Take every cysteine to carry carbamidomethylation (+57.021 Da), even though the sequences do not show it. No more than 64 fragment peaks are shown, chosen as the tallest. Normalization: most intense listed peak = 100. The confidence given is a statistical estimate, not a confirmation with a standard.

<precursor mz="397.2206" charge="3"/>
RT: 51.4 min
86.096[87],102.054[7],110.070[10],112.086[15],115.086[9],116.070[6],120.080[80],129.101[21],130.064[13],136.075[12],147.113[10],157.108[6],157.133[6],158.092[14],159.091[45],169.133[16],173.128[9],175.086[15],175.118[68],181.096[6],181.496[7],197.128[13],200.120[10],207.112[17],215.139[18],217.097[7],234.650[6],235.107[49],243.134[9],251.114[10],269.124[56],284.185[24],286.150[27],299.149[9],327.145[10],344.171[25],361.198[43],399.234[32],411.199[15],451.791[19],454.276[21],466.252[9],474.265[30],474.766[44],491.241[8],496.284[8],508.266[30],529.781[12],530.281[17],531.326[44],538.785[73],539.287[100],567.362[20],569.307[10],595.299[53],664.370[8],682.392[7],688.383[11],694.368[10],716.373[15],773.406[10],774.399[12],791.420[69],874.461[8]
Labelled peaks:
175.118 y1
361.198 y2
508.266 y3
595.299 y4
694.368 y5
791.420 y6
474.265 y7²⁺
538.785 y8²⁺
243.134 b2
399.234 b3
200.120 b3²⁺
496.284 b4
682.392 b6
157.108 y1-H2O
158.092 y1-NH3
344.171 y2-NH3
491.241 y3-NH3
773.406 y6-H2O
774.399 y6-NH3
529.781 y8-H2O²⁺
215.139 a2
169.133 int PV-CO
197.128 int PV
207.112 int SF-CO
217.097 int SF-H2O
235.107 int SF
286.150 int ER
86.096 Imm-L/I
102.054 Imm-E
112.086 Imm-R-NH3
120.080 Imm-F
159.091 Imm-W
ID: LERPVSFWR
Match confidence: 99%
Runners-up: none
Modified residues: none | Monoisotopic mass: 1188.6404 Da | Matched intensity: 61% | Bonds covered: 8 of 8 | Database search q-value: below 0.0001 | Precursor neutral mass: 1188.640 Da

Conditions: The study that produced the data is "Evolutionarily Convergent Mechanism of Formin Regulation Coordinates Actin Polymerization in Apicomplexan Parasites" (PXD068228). The material is from Toxoplasma gondii ME49. Proteolysis: trypsin. MS instrument: Orbitrap Eclipse.